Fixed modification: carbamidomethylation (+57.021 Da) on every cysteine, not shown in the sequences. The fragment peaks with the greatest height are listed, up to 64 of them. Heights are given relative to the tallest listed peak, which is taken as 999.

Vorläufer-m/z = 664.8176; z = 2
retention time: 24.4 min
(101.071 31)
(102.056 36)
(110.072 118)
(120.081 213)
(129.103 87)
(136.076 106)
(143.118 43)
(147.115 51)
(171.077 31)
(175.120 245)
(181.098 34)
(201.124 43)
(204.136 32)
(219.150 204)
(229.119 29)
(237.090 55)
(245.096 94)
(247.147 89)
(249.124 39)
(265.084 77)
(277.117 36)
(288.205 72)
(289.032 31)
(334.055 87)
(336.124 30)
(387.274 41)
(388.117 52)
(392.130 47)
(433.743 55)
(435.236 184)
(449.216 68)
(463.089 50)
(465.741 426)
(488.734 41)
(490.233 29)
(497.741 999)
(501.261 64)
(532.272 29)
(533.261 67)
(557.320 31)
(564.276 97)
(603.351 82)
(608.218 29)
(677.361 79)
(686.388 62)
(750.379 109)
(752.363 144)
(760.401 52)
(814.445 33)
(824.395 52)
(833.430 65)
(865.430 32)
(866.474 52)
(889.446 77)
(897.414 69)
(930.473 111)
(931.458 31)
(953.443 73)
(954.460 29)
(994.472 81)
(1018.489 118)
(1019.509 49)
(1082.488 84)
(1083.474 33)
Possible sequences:
#1 VFEEM[Oxidation]IEPYR	0.99
Modifications: oxidation on M5 | Precursor error: +6.6 ppm | Share of listed intensity explained: 30% | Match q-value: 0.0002 | Taxon: Homo sapiens
Annotated peaks:
| m/z | ion |
|---|---|
| 175.12 | y1 |
| 435.24 | y3 |
| 564.28 | y4 |
| 677.36 | y5 |
| 824.40 | y6 |
| 953.44 | y7 |
| 1082.49 | y8 |
| 247.15 | b2 |
| 760.40 | y6-CH4SO |
| 889.45 | y7-CH4SO |
| 1018.49 | y8-CH4SO |
| 219.15 | a2 |
| 102.06 | E immonium |
| 120.08 | F immonium |
| 136.08 | Y immonium |

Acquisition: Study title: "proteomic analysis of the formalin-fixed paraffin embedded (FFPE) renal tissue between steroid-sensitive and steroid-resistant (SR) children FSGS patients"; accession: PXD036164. Species: Homo sapiens. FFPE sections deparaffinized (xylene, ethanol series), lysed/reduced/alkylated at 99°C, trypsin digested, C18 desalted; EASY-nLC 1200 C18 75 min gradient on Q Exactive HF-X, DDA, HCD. Recorded for this sample: material: kidney biopsy, formalin-fixed paraffin-embedded; clinical group: focal segmental glomerulosclerosis (children). Enzyme: trypsin. Fragment ions were generated by HCD.